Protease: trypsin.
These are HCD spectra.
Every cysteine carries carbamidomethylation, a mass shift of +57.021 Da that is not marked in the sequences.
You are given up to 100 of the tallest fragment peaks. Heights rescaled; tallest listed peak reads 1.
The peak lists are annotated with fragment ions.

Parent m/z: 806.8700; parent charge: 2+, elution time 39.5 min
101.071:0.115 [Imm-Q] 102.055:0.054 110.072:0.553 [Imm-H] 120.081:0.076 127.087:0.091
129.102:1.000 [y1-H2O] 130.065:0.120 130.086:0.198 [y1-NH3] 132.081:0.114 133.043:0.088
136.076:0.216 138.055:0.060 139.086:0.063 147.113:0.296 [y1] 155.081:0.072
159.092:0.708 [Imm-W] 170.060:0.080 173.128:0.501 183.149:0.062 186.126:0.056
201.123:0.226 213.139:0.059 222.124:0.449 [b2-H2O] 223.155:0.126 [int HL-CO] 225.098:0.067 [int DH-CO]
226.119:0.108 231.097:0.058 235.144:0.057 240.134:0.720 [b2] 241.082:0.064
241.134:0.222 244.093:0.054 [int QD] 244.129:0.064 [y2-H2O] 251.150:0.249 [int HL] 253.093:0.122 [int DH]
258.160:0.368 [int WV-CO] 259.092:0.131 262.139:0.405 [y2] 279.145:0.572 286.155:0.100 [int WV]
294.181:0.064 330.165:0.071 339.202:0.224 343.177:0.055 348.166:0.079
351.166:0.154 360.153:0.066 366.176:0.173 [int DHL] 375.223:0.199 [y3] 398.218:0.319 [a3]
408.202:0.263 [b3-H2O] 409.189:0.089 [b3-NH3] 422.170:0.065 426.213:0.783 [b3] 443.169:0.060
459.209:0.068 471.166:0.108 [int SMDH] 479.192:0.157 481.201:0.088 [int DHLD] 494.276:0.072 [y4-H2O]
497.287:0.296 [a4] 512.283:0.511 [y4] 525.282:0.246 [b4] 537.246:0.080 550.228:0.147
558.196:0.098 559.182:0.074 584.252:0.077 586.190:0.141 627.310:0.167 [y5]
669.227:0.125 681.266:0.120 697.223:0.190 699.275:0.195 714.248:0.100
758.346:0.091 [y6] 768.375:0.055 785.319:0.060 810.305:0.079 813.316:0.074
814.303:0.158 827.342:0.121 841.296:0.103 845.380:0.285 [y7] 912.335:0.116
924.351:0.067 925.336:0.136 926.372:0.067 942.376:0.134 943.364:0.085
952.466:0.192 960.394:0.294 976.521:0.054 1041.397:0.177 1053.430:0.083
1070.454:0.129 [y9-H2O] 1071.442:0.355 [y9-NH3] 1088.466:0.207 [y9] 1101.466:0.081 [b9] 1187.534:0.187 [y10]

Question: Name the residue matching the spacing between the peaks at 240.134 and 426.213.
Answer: The distance between the peaks is 186.079, which fits the residue mass of tryptophan (W), 186.079.

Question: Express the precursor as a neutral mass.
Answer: 1611.725 Da. Working: subtract the proton mass 1.00728 from the m/z, then multiply by 2.

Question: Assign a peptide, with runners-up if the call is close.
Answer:
- [-17.0265]-QKWVQDSMDHLDK [90%]

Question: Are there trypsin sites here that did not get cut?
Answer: 1 in total, after K2.

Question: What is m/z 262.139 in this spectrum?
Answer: What appears at m/z 262.139 is y2, namely the last 2 residues (DK), charge 1+.